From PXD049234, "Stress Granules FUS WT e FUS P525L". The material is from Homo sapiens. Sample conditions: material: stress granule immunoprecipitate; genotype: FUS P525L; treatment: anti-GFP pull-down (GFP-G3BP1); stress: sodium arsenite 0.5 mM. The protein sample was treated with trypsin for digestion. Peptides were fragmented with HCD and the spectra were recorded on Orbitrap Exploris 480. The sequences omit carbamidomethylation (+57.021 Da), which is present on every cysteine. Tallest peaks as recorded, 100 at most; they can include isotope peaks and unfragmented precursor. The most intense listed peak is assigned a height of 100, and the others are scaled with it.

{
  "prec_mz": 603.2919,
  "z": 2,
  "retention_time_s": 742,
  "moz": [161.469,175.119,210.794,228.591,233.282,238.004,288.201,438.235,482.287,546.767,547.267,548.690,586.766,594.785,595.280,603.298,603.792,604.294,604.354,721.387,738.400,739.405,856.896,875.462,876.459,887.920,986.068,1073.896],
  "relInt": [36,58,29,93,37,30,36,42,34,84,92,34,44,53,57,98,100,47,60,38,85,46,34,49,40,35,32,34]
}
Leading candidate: NSEHQQGHLR
Estimated confidence: 99%
Next best: -
Mods: none
Monoisotopic mass: 1204.5697 Da
Intensity explained: 37%
From protein: Meiosis regulator and mRNA stability factor 1 (MARF1, Q9Y4F3)
Organism: Homo sapiens
Order not shown by the fragments: N1-E3, G7-H8
Peak annotations:
y1+	175.119
y2+	288.201
y7++	438.235
y4+	482.287
precursor-NH3++	594.785
precursor++	603.298
y6+	738.400
y6+ M+1	739.405
y7+	875.462
y7+ M+1	876.459